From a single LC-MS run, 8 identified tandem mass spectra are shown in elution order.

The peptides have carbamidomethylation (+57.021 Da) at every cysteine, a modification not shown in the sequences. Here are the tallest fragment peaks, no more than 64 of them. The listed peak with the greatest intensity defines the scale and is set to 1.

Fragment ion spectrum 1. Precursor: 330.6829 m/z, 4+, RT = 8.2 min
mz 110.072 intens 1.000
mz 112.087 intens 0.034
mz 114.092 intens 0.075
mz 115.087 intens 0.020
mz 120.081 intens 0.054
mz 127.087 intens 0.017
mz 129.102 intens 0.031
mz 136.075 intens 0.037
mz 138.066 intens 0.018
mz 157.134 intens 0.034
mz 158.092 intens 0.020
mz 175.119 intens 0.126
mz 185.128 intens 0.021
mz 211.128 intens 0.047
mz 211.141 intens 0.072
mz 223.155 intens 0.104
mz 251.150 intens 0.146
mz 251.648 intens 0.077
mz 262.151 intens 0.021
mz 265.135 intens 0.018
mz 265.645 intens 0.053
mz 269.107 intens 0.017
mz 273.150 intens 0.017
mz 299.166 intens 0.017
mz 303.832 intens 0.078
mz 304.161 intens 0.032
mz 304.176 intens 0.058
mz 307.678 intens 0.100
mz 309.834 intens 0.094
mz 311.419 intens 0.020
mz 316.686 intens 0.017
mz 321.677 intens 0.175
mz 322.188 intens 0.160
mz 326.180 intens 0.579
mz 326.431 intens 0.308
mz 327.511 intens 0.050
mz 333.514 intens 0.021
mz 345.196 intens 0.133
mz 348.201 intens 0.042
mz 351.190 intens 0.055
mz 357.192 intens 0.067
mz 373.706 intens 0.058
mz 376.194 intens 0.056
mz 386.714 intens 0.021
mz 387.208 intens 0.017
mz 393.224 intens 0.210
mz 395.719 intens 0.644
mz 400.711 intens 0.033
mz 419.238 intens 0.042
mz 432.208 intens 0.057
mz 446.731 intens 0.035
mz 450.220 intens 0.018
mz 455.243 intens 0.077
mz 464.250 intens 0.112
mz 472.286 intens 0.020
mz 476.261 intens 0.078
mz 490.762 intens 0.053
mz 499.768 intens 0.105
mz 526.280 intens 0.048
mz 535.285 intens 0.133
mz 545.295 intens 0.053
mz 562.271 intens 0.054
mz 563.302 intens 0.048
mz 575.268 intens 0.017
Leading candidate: HLAAHTGRGPFR
Estimated probability: 0.99
Next best: n/a
Matched intensity: 75%
Marked peaks: 175.119 -> y1, 419.238 -> y3, 476.261 -> y4, 316.686 -> y5 2+, 345.196 -> y6 2+, 395.719 -> y7 2+, 464.250 -> y8 2+, 309.834 -> y8 3+, 535.285 -> y10 2+, 357.192 -> y10 3+, 251.150 -> b2, 322.188 -> b3, 393.224 -> b4, 265.645 -> b5 2+, 499.768 -> b10 2+, 333.514 -> b10 3+, 158.092 -> y1-NH3, 386.714 -> y7-H2O 2+, 387.208 -> y7-NH3 2+, 455.243 -> y8-H2O 2+, 526.280 -> y10-H2O 2+, 304.176 -> b3-H2O, 490.762 -> b10-H2O 2+, 223.155 -> a2, 326.180 -> precursor-H2O 4+, 157.134 -> internal LA-CO, 185.128 -> internal LA, 110.072 -> imm. H, 112.087 -> imm. R-NH3, 120.081 -> imm. F, 326.431 -> precursor-H2O 4+ isotope

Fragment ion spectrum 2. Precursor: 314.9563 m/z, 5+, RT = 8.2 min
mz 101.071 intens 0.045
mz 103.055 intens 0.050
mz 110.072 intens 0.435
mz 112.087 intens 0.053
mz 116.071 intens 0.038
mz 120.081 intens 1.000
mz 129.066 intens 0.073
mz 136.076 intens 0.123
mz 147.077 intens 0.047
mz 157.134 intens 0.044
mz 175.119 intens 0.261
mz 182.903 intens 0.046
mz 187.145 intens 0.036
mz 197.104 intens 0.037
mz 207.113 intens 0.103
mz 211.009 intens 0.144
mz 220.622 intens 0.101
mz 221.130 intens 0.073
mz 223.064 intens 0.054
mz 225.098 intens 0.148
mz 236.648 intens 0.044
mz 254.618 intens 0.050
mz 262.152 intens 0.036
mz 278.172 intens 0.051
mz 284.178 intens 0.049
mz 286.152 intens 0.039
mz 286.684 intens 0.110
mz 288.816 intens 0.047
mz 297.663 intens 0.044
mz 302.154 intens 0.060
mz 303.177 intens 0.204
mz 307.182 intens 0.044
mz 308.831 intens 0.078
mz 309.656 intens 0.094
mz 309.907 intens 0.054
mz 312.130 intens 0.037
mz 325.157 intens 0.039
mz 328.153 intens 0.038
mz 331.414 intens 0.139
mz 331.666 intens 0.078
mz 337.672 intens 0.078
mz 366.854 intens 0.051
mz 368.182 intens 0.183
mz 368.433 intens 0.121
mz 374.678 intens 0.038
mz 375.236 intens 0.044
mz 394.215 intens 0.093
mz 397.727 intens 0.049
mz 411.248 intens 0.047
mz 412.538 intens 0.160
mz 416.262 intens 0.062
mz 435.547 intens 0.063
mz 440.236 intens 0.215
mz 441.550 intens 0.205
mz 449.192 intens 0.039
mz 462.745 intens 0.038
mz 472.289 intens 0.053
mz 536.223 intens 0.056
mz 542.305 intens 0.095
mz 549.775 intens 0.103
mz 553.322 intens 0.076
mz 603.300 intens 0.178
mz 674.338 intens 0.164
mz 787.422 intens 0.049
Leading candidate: TFSHSSHLAYHQR
Estimated probability: 0.99
Next best: n/a
Matched intensity: 62%
Marked peaks: 175.119 -> y1, 303.177 -> y2, 440.236 -> y3, 220.622 -> y3 2+, 603.300 -> y4, 302.154 -> y4 2+, 674.338 -> y5, 337.672 -> y5 2+, 787.422 -> y6, 394.215 -> y6 2+, 462.745 -> y7 2+, 308.831 -> y7 3+, 549.775 -> y9 2+, 366.854 -> y9 3+, 412.538 -> y10 3+, 441.550 -> y11 3+, 286.152 -> y2-NH3, 221.130 -> a2, 197.104 -> internal SH-CO, 225.098 -> internal SH, 312.130 -> internal SHS, 449.192 -> internal HSSH, 101.071 -> imm. Q, 110.072 -> imm. H, 112.087 -> imm. R-NH3, 120.081 -> imm. F, 136.076 -> imm. Y

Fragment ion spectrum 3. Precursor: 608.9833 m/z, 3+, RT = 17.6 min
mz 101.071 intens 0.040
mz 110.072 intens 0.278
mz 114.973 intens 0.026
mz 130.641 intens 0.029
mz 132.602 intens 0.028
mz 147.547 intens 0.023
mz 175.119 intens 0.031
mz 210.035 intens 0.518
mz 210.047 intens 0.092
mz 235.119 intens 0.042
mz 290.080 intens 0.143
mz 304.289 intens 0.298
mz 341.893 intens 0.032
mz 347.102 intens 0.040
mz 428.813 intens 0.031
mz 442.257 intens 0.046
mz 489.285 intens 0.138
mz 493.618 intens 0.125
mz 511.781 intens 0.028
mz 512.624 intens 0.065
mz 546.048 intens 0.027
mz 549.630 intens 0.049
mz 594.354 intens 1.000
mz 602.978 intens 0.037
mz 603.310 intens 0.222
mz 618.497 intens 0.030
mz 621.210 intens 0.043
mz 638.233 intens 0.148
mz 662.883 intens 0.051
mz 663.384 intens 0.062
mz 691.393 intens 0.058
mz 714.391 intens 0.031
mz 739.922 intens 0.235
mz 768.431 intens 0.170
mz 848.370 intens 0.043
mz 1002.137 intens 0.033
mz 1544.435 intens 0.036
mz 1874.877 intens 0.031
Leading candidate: CQ[+0.9840]GPGHPLPGQRPAPVR
Estimated probability: 0.90
Next best: n/a
Matched intensity: 68%
Marked peaks: 175.119 -> y1, 489.285 -> y9 2+, 594.354 -> y11 2+, 662.883 -> y12 2+, 691.393 -> y13 2+, 739.922 -> y14 2+, 493.618 -> y14 3+, 768.431 -> y15 2+, 512.624 -> y15 3+, 290.080 -> b2, 347.102 -> b3, 638.233 -> b6, 848.370 -> b8, 621.210 -> b6-NH3, 602.978 -> precursor-H2O 3+, 603.310 -> precursor-NH3 3+, 235.119 -> internal HP, 101.071 -> imm. Q, 110.072 -> imm. H, 663.384 -> y12 2+ isotope

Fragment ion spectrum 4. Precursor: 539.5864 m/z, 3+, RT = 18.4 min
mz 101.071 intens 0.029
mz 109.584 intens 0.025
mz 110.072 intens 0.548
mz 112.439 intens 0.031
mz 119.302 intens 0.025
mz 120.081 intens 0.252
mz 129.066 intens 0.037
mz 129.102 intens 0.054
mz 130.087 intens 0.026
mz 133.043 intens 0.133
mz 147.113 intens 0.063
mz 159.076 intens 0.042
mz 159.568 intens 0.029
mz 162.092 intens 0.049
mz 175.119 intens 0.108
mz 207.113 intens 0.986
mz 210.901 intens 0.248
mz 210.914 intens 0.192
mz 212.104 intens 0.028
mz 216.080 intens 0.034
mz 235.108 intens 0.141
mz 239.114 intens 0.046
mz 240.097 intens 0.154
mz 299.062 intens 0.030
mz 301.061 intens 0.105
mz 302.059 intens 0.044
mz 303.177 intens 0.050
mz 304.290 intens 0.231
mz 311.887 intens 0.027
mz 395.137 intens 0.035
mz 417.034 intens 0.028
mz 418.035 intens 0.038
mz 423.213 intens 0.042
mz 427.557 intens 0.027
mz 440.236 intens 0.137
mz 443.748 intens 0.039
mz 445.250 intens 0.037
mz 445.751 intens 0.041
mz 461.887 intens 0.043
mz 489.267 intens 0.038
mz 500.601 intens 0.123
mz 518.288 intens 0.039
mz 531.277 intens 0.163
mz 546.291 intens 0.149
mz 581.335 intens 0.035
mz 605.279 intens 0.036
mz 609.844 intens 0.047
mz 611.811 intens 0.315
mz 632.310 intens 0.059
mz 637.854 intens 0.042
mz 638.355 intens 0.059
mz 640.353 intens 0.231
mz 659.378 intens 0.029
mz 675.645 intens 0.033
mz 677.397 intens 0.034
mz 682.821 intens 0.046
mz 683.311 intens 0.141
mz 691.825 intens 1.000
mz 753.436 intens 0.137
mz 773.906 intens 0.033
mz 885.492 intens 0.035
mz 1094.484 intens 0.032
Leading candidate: SFCMNSHLTVHQR
Estimated probability: 0.99
Next best: n/a
Matched intensity: 64%
Marked peaks: 175.119 -> y1, 303.177 -> y2, 440.236 -> y3, 640.353 -> y5, 753.436 -> y6, 445.751 -> y7 2+, 489.267 -> y8 2+, 546.291 -> y9 2+, 611.811 -> y10 2+, 691.825 -> y11 2+, 235.108 -> b2, 395.137 -> b3, 423.213 -> y3-NH3, 682.821 -> y11-H2O 2+, 683.311 -> y11-NH3 2+, 207.113 -> a2, 101.071 -> imm. Q, 110.072 -> imm. H, 120.081 -> imm. F, 133.043 -> imm. C(cam)

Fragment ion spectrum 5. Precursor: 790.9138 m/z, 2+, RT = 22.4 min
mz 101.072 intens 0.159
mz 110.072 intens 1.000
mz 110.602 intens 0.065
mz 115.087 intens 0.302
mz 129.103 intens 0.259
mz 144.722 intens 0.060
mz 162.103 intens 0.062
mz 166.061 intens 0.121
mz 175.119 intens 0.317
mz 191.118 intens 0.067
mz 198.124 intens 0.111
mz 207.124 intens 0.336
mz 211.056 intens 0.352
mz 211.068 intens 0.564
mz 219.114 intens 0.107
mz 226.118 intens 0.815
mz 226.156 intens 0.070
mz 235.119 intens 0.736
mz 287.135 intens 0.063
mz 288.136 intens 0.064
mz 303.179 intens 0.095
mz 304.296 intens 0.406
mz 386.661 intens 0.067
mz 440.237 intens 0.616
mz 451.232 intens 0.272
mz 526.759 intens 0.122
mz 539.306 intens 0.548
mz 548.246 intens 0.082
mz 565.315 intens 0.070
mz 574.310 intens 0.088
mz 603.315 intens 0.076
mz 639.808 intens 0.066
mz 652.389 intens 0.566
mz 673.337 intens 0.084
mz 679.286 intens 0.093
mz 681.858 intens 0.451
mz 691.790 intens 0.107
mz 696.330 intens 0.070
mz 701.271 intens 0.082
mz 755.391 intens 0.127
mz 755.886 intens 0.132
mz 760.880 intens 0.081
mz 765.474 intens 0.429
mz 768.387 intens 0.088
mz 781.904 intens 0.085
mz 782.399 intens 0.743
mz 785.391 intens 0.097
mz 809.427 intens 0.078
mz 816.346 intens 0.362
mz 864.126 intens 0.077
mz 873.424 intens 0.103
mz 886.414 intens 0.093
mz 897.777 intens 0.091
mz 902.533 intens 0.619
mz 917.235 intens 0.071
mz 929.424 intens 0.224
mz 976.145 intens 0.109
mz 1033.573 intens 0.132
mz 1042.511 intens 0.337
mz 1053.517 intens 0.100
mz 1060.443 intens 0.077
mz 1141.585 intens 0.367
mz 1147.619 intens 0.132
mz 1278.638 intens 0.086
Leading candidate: AFSQNMHLIVHQR
Estimated probability: 0.99
Next best: n/a
Matched intensity: 56%
Marked peaks: 175.119 -> y1, 303.179 -> y2, 440.237 -> y3, 539.306 -> y4, 652.389 -> y5, 765.474 -> y6, 902.533 -> y7, 1033.573 -> y8, 1147.619 -> y9, 574.310 -> y9 2+, 681.858 -> y11 2+, 755.391 -> y12 2+, 219.114 -> b2, 548.246 -> b5, 679.286 -> b6, 816.346 -> b7, 929.424 -> b8, 1042.511 -> b9, 1141.585 -> b10, 1278.638 -> b11, 673.337 -> y11-NH3 2+, 288.136 -> b3-H2O, 191.118 -> a2, 781.904 -> precursor-H2O 2+, 782.399 -> precursor-NH3 2+, 101.072 -> imm. Q, 110.072 -> imm. H, 755.886 -> y12 2+ isotope

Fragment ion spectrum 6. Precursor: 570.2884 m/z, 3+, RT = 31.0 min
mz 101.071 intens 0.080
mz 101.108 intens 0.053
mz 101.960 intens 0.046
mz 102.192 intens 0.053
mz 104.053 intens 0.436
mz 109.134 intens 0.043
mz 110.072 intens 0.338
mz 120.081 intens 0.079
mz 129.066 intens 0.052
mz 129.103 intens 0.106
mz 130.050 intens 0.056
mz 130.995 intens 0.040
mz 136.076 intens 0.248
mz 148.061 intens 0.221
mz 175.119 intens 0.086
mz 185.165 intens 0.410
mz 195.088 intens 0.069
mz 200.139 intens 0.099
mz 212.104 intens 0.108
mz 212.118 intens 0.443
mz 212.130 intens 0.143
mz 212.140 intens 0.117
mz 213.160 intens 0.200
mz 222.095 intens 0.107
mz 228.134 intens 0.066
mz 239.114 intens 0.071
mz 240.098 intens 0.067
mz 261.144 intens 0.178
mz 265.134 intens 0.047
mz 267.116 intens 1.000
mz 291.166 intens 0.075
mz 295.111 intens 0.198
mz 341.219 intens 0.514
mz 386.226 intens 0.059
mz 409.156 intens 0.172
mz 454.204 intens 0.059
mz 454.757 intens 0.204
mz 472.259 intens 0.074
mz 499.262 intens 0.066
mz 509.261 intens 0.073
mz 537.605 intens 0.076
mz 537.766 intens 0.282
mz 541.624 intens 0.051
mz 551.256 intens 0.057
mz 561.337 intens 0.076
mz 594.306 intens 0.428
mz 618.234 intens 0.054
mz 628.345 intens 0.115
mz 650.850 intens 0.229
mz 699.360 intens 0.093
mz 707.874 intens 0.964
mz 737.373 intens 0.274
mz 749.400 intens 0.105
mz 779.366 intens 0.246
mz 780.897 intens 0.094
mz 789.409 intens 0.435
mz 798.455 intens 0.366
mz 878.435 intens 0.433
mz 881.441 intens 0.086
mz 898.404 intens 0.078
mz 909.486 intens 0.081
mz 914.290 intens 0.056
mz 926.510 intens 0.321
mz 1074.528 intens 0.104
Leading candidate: MYNLLGHMHLHAGSK
Estimated probability: 0.99
Next best: n/a
Matched intensity: 55%
Marked peaks: 291.166 -> y3, 499.262 -> y5, 749.400 -> y7, 509.261 -> y9 2+, 1074.528 -> y10, 537.766 -> y10 2+, 594.306 -> y11 2+, 650.850 -> y12 2+, 707.874 -> y13 2+, 789.409 -> y14 2+, 295.111 -> b2, 409.156 -> b3, 129.103 -> y1-H2O, 699.360 -> y13-NH3 2+, 780.897 -> y14-NH3 2+, 267.116 -> a2, 101.071 -> internal AG-CO, 129.066 -> internal AG, 195.088 -> internal GH, 200.139 -> internal NL-CO, 228.134 -> internal NL, 341.219 -> internal NLL, 101.108 -> imm. K, 104.053 -> imm. M, 110.072 -> imm. H, 136.076 -> imm. Y

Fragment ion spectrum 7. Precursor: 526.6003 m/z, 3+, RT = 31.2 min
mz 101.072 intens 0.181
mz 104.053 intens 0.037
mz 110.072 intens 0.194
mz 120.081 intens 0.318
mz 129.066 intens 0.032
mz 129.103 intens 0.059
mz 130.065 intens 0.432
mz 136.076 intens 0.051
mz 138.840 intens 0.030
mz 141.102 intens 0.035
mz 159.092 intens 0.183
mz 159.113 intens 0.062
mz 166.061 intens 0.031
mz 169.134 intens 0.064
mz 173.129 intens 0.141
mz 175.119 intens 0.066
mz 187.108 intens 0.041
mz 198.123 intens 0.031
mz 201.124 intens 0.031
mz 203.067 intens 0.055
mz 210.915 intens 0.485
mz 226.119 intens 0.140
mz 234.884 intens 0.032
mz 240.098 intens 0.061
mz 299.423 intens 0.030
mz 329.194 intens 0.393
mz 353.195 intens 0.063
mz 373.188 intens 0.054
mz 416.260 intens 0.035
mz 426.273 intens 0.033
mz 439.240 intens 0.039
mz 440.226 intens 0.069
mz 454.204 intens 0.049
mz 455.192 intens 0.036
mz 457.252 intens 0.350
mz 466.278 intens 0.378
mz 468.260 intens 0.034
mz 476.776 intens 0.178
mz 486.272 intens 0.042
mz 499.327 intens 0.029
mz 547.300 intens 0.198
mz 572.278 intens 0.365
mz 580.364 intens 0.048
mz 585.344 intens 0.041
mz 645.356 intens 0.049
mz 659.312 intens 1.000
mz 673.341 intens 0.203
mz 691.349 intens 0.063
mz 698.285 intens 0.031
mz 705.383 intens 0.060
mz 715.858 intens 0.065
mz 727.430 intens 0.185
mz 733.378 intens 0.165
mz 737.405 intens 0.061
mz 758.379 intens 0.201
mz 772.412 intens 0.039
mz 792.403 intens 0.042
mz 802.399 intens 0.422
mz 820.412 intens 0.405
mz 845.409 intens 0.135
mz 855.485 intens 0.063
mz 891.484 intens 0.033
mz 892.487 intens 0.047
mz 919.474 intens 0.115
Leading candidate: GRVFSWSVSDQPGR
Estimated probability: 0.99
Next best: n/a
Matched intensity: 59%
Marked peaks: 175.119 -> y1, 329.194 -> y3, 457.252 -> y4, 572.278 -> y5, 659.312 -> y6, 758.379 -> y7, 845.409 -> y8, 547.300 -> b5, 733.378 -> b6, 820.412 -> b7, 919.474 -> b8, 439.240 -> y4-H2O, 440.226 -> y4-NH3, 802.399 -> b7-H2O, 705.383 -> a6, 891.484 -> a8, 159.113 -> internal SV-CO, 187.108 -> internal SV, 198.123 -> internal QP-CO, 203.067 -> internal SD, 226.119 -> internal QP, 373.188 -> internal WSV, 101.072 -> imm. Q, 120.081 -> imm. F, 159.092 -> imm. W

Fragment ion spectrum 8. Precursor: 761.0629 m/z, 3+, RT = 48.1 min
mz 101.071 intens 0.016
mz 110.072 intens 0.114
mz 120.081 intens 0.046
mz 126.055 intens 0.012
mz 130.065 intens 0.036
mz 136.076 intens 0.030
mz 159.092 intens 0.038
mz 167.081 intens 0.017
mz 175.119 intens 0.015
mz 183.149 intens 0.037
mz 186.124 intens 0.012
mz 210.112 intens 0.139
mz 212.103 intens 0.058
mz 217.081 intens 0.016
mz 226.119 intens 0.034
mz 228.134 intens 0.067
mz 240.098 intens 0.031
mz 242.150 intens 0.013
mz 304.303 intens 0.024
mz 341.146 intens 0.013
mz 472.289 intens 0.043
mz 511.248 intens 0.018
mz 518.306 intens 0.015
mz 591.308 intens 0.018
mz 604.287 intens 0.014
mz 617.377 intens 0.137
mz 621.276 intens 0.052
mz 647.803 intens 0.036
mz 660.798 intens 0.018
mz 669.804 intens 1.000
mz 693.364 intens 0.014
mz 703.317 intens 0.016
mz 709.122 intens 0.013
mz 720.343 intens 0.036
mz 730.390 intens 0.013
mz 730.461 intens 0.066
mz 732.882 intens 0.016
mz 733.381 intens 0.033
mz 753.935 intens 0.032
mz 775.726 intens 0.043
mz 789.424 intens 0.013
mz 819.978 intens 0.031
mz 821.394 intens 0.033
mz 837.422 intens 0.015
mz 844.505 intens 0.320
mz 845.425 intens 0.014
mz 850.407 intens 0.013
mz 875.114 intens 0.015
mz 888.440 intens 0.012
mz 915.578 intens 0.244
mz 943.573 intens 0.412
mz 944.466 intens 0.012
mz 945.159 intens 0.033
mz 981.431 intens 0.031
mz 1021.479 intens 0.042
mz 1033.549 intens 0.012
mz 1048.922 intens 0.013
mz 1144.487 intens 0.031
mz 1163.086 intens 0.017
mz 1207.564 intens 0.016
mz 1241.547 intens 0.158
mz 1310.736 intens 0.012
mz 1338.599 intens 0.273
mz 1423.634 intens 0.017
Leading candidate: RTLFVLNVPPYCTEESLSR
Estimated probability: 0.99
Next best: n/a
Matched intensity: 73%
Marked peaks: 175.119 -> y1, 591.308 -> y5, 821.394 -> y7, 981.431 -> y8, 1144.487 -> y9, 1241.547 -> y10, 621.276 -> y10 2+, 1338.599 -> y11, 669.804 -> y11 2+, 186.124 -> b3 2+, 518.306 -> b4, 617.377 -> b5, 730.461 -> b6, 844.505 -> b7, 943.573 -> b8, 472.289 -> b8 2+, 660.798 -> y11-H2O 2+, 837.422 -> b14-NH3 2+, 915.578 -> a8, 217.081 -> internal ES, 228.134 -> internal LN, 120.081 -> imm. F, 136.076 -> imm. Y

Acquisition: Taxon: Homo sapiens. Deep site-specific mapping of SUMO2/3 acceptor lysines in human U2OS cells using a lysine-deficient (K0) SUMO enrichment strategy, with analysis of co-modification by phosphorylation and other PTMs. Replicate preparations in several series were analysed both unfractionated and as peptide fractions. The sample: strain: U2OS; material: cells; method: Q Exactive HF; fraction: F6. Proteolysis: trypsin. Peptide fragmentation: HCD.